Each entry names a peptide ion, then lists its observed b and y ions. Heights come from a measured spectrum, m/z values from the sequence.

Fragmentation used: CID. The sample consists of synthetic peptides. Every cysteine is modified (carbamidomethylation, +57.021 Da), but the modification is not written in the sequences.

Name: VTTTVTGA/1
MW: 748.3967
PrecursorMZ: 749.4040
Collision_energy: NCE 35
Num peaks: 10
248.124 4 y3
302.171 2 b3
347.193 4 y4
403.219 20 b4
448.240 42 y5
502.287 100 b5
549.288 62 y6
603.335 40 b6
650.336 2 y7
660.356 27 b7

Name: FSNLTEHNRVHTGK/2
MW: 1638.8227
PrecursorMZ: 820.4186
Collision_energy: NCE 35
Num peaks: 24
305.182 5 y3
349.151 1 b3
406.230 1 y7^2
442.241 5 y4
462.235 1 b4
541.309 3 y5
563.282 1 b5
589.805 2 y10^2
646.347 3 y11^2
668.331 10 b11^2
692.325 2 b6
697.410 10 y6
703.368 5 y12^2
718.855 7 b12^2
746.884 14 y13^2
811.453 100 y7
829.384 2 b7
943.427 3 b8
948.512 12 y8
1077.555 6 y9
1099.528 8 b9
1178.603 9 y10
1198.596 12 b10
1335.655 9 b11

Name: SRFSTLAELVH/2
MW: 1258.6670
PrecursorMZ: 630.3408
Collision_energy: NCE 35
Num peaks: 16
255.145 9 y2
368.229 5 y3
446.730 5 b8^2
478.241 1 b4
497.272 4 y4
503.272 8 b9^2
552.806 2 b10^2
568.309 4 y5
579.289 1 b5
681.393 1 y6
692.373 5 b6
763.410 7 b7
892.452 28 b8
1005.536 35 b9
1016.541 3 y9
1104.605 100 b10

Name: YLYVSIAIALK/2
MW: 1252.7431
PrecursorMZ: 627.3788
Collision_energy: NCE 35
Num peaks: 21
258.181 2 y5^2
260.197 4 y2
277.155 23 b2
331.234 14 y3
358.239 6 y7^2
407.773 1 y8^2
440.218 21 b3
444.318 14 y4
489.305 10 y9^2
515.355 26 y5
539.286 30 b4
545.847 5 y10^2
715.471 66 y7
739.403 14 b6
810.440 7 b7
814.540 32 y8
923.524 9 b8
977.603 100 y9
994.561 4 b9
1090.687 3 y10
1107.645 10 b10

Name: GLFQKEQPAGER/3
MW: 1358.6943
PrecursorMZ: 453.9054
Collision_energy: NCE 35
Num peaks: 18
171.113 9 b2
265.140 30 y5^2
318.181 5 b3
329.169 1 y6^2
352.192 2 b6^2
361.183 14 y3
393.691 2 y7^2
416.222 43 b7^2
432.220 5 y4
446.240 2 b4
464.748 2 b8^2
500.267 7 b9^2
521.767 19 y9^2
529.273 42 y5
574.335 1 b5
595.302 100 y10^2
703.377 3 b6
831.436 11 b7

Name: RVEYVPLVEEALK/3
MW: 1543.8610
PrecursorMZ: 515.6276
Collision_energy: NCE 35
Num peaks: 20
324.179 9 b5^2
344.697 4 y6^2
372.706 12 b6^2
385.219 2 b3
401.239 1 y7^2
429.248 9 b7^2
449.766 100 y8^2
460.277 2 y4
478.782 12 b8^2
499.300 3 y9^2
543.303 2 b9^2
548.283 15 b4
589.319 9 y5
643.343 4 b11^2
647.351 67 b5
688.388 14 y6
699.885 7 b12^2
801.472 4 y7
857.488 4 b7
898.524 16 y8

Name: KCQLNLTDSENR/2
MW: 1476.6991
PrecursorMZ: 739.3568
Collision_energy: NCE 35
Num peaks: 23
289.133 29 b2
417.191 2 b3
418.204 3 y3
487.242 2 b8^2
505.237 81 y4
530.276 7 b4
531.265 3 y9^2
595.294 1 y10^2
620.263 23 y5
644.318 4 b5
652.301 1 b11^2
675.309 47 y11^2
721.311 100 y6
757.403 7 b6
834.395 27 y7
858.450 6 b7
948.438 55 y8
973.477 61 b8
1060.509 2 b9
1061.522 37 y9
1189.581 47 y10
1303.595 4 b11
1349.611 32 y11